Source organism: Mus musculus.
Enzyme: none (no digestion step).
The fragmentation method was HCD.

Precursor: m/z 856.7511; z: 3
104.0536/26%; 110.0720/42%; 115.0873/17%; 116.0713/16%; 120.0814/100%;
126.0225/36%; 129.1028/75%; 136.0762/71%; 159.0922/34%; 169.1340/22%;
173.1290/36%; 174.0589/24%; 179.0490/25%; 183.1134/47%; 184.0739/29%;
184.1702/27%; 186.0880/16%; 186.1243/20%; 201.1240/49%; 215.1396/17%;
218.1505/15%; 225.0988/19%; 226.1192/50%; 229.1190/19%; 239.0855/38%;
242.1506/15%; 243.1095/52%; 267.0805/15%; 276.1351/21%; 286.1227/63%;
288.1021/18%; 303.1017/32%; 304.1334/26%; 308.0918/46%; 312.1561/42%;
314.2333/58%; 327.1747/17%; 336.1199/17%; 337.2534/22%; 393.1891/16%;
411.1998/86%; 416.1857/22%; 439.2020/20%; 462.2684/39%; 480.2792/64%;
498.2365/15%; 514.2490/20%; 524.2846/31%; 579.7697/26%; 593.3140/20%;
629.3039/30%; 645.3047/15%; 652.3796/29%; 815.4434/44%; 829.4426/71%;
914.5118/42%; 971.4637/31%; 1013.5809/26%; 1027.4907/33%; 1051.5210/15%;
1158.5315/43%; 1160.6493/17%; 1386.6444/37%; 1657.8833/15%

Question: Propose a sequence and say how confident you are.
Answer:
- LSCYGDSGQPVDWFVVYKLPAHS (confidence 0.99)

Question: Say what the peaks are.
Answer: immonium H 110.0720; immonium F 120.0814; immonium Y 136.0762; immonium W 159.0922; a(2) 173.1290; b(2)-H2O 183.1134; int GQ 186.0880; b(2) 201.1240; y(2)-H2O 225.0988; int QP 226.1192; int CY-CO 239.0855; y(2) 243.1095; int CY 267.0805; a(3) 276.1351; b(3)-H2O 286.1227; b(3) 304.1334; int PVD 312.1561; int YGD 336.1199; y(4)-H2O 393.1891; y(4) 411.1998; int PVDW 498.2365; y(5) 524.2846; int PVDWF 645.3047; y(6) 652.3796; y(7) 815.4434; y(14)²⁺ 829.4426; y(8) 914.5118; y(9) 1013.5809; y(19)²⁺ 1051.5210; y(10) 1160.6493; y(14) 1657.8833

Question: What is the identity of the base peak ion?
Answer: mz=120.0814; ion=immonium F; description=the immonium ion of phenylalanine

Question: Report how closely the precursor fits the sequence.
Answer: The m/z should be 856.7458 in theory, so the error is +6.2 ppm.

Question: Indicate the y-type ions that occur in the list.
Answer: y2, y4, y5, y6, y7, y8, y9, y10, y14 and y19.